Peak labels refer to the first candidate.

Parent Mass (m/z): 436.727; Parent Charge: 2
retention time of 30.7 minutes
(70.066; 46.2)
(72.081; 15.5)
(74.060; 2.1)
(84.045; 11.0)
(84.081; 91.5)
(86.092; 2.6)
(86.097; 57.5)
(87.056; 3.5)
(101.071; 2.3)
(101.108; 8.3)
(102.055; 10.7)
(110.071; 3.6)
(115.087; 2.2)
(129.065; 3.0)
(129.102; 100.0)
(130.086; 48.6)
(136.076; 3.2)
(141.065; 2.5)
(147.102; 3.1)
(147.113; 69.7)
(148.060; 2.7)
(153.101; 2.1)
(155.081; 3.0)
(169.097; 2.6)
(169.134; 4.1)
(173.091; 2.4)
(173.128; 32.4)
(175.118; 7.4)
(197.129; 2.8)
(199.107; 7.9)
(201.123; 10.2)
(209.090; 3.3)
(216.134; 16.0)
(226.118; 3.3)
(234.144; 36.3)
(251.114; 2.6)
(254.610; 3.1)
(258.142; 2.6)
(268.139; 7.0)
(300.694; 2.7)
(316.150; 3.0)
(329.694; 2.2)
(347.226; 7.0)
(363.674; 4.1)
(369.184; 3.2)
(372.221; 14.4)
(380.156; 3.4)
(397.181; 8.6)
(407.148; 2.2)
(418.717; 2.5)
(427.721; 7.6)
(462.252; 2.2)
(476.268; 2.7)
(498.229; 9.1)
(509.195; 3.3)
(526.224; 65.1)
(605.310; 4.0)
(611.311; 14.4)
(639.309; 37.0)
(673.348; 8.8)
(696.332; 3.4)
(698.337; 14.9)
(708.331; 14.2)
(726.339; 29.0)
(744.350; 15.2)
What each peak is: 84.045 a1, 84.081 Imm-K-NH3, 86.097 Imm-L/I, 101.071 Imm-Q, 101.108 Imm-K, 102.055 Imm-E, 129.102 y1-H2O, 130.086 y1-NH3, 147.113 y1, 173.128 int LS-CO, 201.123 int LS, 216.134 y2-H2O, 234.144 y2, 251.114 b2-NH3, 254.610 b4-H2O(2+), 268.139 b2, 347.226 y3, 363.674 b6(2+), 369.184 a3, 380.156 b3-NH3, 397.181 b3, 427.721 precursor-H2O(2+), 476.268 y4, 498.229 a4, 509.195 b4-NH3, 526.224 b4, 605.310 y5, 611.311 a5, 639.309 b5, 708.331 b6-H2O, 726.339 b6
Assignment: (pyro)-QREELSK 99%
Modified residues: cyclisation to pyroglutamate on the N-terminus; Observed mass: 871.439 Da

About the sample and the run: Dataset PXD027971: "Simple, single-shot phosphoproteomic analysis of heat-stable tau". The study covers Macaca mulatta and Rattus norvegicus. The study develops an antibody-free, single-shot LC-MS/MS method to profile phosphorylation across the whole heat-stable tau protein, first in young versus aged rat frontal cortex and then in rhesus macaque prefrontal cortex. Macaques of different ages, young (<18 years) and aged (>18 years), including an aged animal with known low tau phosphorylation, were analysed. Each sample was run as total lysate and after TiO2 phosphopeptide enrichment, using either DTT or TCEP reduction. Sample details: material: dorsolateral prefrontal cortex; time: 25.3 years of age; age group: aged; extract: heat-stable fraction, total lysate (unenriched). Cleavage enzyme: trypsin. The data come from Q Exactive.